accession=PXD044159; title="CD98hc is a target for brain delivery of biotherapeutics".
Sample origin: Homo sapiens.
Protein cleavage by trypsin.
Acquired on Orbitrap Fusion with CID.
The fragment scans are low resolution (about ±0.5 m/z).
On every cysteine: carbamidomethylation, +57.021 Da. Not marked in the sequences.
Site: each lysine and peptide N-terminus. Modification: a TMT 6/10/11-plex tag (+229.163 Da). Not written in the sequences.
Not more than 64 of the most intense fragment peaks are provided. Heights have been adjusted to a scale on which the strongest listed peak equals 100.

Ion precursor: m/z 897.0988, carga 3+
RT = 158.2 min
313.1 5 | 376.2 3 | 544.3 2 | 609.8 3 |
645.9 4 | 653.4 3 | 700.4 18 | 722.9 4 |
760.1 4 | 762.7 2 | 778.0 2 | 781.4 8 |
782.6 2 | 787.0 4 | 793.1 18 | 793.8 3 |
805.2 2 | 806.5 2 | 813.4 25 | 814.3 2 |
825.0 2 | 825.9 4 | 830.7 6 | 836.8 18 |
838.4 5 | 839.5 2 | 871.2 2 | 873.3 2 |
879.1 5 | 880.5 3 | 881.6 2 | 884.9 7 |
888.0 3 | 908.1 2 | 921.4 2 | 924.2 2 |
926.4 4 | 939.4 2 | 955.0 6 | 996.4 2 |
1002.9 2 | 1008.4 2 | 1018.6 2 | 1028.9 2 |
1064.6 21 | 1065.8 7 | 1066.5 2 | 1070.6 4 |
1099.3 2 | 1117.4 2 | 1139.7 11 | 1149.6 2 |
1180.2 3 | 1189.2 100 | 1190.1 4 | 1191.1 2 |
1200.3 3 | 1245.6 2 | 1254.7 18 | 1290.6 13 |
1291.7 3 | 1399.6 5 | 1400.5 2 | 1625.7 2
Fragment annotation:
mz,ion
313.1,y2
1117.4,y9
1245.6,y10
1399.6,y12
700.4,y12²⁺
1625.7,y14
813.4,y14²⁺
926.4,y16²⁺
955.0,y17²⁺
653.4,b3
781.4,b4
838.4,b5
1064.6,b7
1290.6,b9
722.9,b11²⁺
787.0,b12²⁺
1139.7,b18²⁺
1189.2,b19²⁺
1254.7,b20²⁺
778.0,b12-H2O²⁺
806.5,b13-H2O²⁺
921.4,b15-H2O²⁺
1180.2,b19-H2O²⁺
782.6,b4 isotope
839.5,b5 isotope
1291.7,b9 isotope
1400.5,y12 isotope
Plausible peptides:
#1 FYLQGPEPEPGQGTEDRFVMY | near certain
Monoisotopic mass: 2688.2733 Da; Bonds covered: 10 of 20; Protein: Laminin subunit alpha-5 (LAMA5, O15230); Species: Homo sapiens; Peptide ends: one end was not made by the enzyme; Order not shown by the fragments: F1-L3, P6-E7, P8-E9, P10-G11, G13-F18